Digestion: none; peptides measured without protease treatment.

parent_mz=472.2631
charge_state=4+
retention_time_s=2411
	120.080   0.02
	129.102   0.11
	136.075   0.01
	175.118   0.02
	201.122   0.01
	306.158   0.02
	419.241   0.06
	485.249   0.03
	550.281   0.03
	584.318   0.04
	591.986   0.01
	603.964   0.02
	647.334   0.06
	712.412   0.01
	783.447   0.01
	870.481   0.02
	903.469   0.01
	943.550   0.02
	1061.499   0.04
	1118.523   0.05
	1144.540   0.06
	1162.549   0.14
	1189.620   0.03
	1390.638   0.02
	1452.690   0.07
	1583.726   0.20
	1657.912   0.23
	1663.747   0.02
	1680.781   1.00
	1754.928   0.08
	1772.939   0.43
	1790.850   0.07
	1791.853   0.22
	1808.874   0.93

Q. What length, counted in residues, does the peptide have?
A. 16 residues long.

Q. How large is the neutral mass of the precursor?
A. Multiplying (m/z − 1.00728) by 4 gives a neutral mass of 1885.023 Da.

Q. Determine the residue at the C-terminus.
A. Arginine, symbol R.

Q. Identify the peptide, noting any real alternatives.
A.
1) LDGGLRFEKSAKVYFR [0.99]

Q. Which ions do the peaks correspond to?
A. 175.118: y1+, 485.249: y3+, 584.318: y4+, 712.412: y5+, 783.447: y6+, 870.481: y7+, 1657.912: y14+, 1772.939: y15+, 1754.928: y15-H2O+, 201.122: a2+, 120.080: imm F, 136.075: imm Y